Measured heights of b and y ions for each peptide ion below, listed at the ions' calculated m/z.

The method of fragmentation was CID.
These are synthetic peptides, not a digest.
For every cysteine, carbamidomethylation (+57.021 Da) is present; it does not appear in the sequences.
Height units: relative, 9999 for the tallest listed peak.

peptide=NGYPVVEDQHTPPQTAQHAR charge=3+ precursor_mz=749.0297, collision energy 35
246.156 | 150 <y2>
256.140 | 121 <y4(2+)>
335.135 | 9999 <b3>
342.183 | 176 <y6(2+)>
383.215 | 399 <y3>
406.212 | 229 <y7(2+)>
432.188 | 466 <b4>
503.265 | 3635 <y9(2+)>
511.274 | 6115 <y4>
531.256 | 481 <b5>
553.789 | 583 <y10(2+)>
570.259 | 417 <b10(2+)>
582.311 | 331 <y5>
620.783 | 1045 <b11(2+)>
622.318 | 528 <y11(2+)>
630.325 | 798 <b6>
669.310 | 637 <b12(2+)>
683.358 | 1848 <y6>
686.347 | 3363 <y12(2+)>
717.836 | 4064 <b13(2+)>
759.367 | 179 <b7>
781.865 | 187 <b14(2+)>
808.382 | 3267 <y14(2+)>
811.417 | 394 <y7>
832.389 | 291 <b15(2+)>
857.916 | 3727 <y15(2+)>
874.394 | 738 <b8>
907.451 | 3379 <y16(2+)>
908.470 | 1642 <y8>
931.937 | 438 <b17(2+)>
1000.466 | 262 <b18(2+)>
1002.453 | 270 <b9>
1005.522 | 2419 <y9>
1035.985 | 460 <b19(2+)>
1037.509 | 1515 <y18(2+)>
1066.019 | 394 <y19(2+)>
1106.570 | 335 <y10>
1139.512 | 207 <b10>
1240.559 | 421 <b11>
1371.688 | 223 <y12>

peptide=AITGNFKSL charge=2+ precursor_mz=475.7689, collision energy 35
185.128 | 2073 <b2>
219.134 | 1299 <y2>
286.176 | 860 <b3>
304.674 | 24 <y5(2+)>
343.198 | 126 <b4>
347.229 | 443 <y3>
366.706 | 54 <b7(2+)>
383.708 | 3606 <y7(2+)>
410.222 | 285 <b8(2+)>
440.250 | 397 <y8(2+)>
457.241 | 771 <b5>
494.297 | 485 <y4>
604.309 | 377 <b6>
608.340 | 629 <y5>
665.362 | 1976 <y6>
732.404 | 1463 <b7>
766.409 | 9999 <y7>
819.436 | 1019 <b8>
879.493 | 18 <y8>

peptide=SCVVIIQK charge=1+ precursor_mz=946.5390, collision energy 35
275.171 | 297 <y2>
347.138 | 3237 <b3>
388.255 | 3527 <y3>
446.207 | 6225 <b4>
501.340 | 2895 <y4>
559.291 | 9999 <b5>
600.408 | 1476 <y5>
672.375 | 4516 <b6>
699.476 | 645 <y6>
800.433 | 498 <b7>
859.507 | 229 <y7>

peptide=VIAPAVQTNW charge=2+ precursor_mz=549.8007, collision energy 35
205.097 | 2428 <y1>
213.160 | 2849 <b2>
284.197 | 5205 <b3>
319.140 | 3903 <y2>
381.250 | 348 <b4>
420.188 | 3955 <y3>
452.287 | 6576 <b5>
551.355 | 90 <b6>
647.315 | 2651 <y5>
679.414 | 5000 <b7>
718.352 | 89 <y6>
780.461 | 2473 <b8>
815.405 | 9999 <y7>
886.442 | 1426 <y8>
894.504 | 4379 <b9>
999.526 | 24 <y9>

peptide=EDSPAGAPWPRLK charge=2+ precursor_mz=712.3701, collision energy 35
245.077 | 53 <b2>
260.197 | 74 <y2>
332.109 | 71 <b3>
398.745 | 191 <y6(2+)>
416.298 | 239 <y3>
429.162 | 71 <b4>
434.264 | 95 <y7(2+)>
462.774 | 104 <y8(2+)>
498.293 | 201 <y9(2+)>
500.199 | 120 <b5>
513.351 | 3008 <y4>
546.819 | 2995 <y10(2+)>
557.220 | 151 <b6>
582.775 | 165 <b11(2+)>
590.335 | 9999 <y11(2+)>
628.257 | 1146 <b7>
639.317 | 471 <b12(2+)>
647.849 | 1405 <y12(2+)>
699.430 | 503 <y5>
725.310 | 48 <b8>
796.483 | 9286 <y6>
867.520 | 845 <y7>
911.389 | 847 <b9>
924.541 | 1528 <y8>
995.578 | 395 <y9>
1008.442 | 70 <b10>
1092.631 | 536 <y10>
1164.543 | 192 <b11>
1179.663 | 116 <y11>
1277.627 | 393 <b12>
1294.690 | 39 <y12>

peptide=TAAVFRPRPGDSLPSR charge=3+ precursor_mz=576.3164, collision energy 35
173.092 | 624 <b2>
175.119 | 417 <y1>
180.106 | 15 <y3(2+)>
244.129 | 1465 <b3>
262.151 | 87 <y2>
280.164 | 31 <y5(2+)>
323.687 | 43 <b6(2+)>
337.677 | 8 <y6(2+)>
343.198 | 529 <b4>
359.204 | 638 <y3>
366.188 | 16 <y7(2+)>
372.214 | 22 <b7(2+)>
414.714 | 364 <y8(2+)>
450.264 | 1799 <b8(2+)>
472.288 | 525 <y4>
490.266 | 175 <b5>
492.765 | 133 <y9(2+)>
527.301 | 425 <b10(2+)>
541.291 | 5317 <y10(2+)>
559.320 | 9999 <y5>
584.815 | 5615 <b11(2+)>
619.342 | 230 <y11(2+)>
628.331 | 1658 <b12(2+)>
646.367 | 949 <b6>
674.347 | 211 <y6>
684.873 | 8251 <b13(2+)>
692.876 | 329 <y12(2+)>
731.368 | 281 <y7>
733.399 | 241 <b14(2+)>
742.410 | 485 <y13(2+)>
743.420 | 118 <b7>
776.915 | 3750 <b15(2+)>
777.929 | 1005 <y14(2+)>
813.447 | 166 <y15(2+)>
828.421 | 2563 <y8>
899.521 | 172 <b8>
996.574 | 57 <b9>
1081.575 | 29 <y10>
1168.622 | 12 <b11>
1368.738 | 4 <b13>